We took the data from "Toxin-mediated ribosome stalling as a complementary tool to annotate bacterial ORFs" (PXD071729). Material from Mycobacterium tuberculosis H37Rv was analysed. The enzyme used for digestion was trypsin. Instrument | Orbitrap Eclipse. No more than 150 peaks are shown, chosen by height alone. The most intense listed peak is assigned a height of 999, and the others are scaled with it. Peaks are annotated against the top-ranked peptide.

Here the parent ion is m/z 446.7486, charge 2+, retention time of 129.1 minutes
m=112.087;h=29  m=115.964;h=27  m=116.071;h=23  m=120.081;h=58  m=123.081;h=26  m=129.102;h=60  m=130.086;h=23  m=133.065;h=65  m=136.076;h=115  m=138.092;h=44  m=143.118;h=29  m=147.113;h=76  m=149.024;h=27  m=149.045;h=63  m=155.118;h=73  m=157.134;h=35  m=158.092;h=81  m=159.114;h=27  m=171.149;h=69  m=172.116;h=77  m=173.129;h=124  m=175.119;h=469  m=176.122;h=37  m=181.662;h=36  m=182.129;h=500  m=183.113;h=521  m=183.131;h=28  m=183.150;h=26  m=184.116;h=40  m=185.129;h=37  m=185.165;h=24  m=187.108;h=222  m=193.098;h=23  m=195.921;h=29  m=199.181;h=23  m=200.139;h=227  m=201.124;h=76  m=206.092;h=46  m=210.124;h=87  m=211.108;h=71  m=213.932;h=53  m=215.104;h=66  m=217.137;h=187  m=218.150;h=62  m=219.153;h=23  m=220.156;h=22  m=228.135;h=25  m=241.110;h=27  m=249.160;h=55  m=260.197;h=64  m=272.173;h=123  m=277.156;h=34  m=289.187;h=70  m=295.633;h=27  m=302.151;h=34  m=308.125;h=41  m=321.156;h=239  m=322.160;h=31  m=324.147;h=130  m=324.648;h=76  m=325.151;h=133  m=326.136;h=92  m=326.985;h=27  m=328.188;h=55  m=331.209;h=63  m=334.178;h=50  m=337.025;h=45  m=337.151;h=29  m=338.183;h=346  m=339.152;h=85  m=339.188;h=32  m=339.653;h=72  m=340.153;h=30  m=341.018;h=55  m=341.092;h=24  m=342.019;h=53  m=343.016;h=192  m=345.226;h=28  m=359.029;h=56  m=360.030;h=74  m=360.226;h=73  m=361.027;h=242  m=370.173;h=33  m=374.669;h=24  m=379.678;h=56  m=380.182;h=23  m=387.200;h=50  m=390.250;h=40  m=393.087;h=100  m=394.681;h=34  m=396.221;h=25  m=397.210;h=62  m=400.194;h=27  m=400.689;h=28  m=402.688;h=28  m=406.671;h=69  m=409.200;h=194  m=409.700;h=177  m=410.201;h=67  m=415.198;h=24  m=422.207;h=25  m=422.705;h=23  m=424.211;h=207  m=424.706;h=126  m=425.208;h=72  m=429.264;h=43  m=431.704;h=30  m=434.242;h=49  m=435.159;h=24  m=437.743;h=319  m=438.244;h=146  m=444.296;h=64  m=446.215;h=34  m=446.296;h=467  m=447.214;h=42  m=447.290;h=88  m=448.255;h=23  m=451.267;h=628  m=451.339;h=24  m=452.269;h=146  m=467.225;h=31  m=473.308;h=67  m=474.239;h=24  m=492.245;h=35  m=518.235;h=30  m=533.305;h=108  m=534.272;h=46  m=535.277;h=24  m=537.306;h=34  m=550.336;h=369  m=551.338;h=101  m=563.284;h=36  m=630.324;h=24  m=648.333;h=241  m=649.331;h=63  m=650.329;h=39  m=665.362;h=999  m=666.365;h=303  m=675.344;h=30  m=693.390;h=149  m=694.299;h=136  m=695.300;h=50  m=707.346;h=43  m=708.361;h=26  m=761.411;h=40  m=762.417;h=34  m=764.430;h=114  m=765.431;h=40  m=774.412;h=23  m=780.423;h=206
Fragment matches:
112.09	immonium R-NH3
136.08	immonium Y
158.09	y1-NH3
175.12	y1
176.12	y1 isotope
187.11	int. VD-CO
200.14	a2
210.12	b2-H2O
211.11	b2-NH3
215.10	int. VD
228.14	b2
249.16	int. IY-CO
277.16	int. IY
321.16	y2-NH3
322.16	y2-NH3 isotope
325.15	b3-H2O
326.14	b3-NH3
328.19	int. DVI
338.18	y2
339.19	y2 isotope
434.24	y3-NH3
437.74	precursor-H2O++
438.24	precursor-H2O++ isotope
451.27	y3
452.27	y3 isotope
533.31	y4-NH3
537.31	b5-H2O
550.34	y4
551.34	y4 isotope
648.33	y5-NH3
649.33	y5-NH3 isotope
650.33	y5-NH3 2nd isotope
665.36	y5
666.37	y5 isotope
764.43	y6
765.43	y6 isotope
Top candidate: QVDVIYR (99%)
Mods: none
Calculated monoisotopic mass: 891.4814 Da
Bonds covered: 6 of 6
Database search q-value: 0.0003
Precursor neutral mass: 891.483 Da
Probably mixed in: LSGYLAAAK/2 at m/z 447.26, with y1 147.11, b2 201.12, y2 218.15, y3 289.19, y4 360.23, y5 473.31, y7 693.39, y8 780.42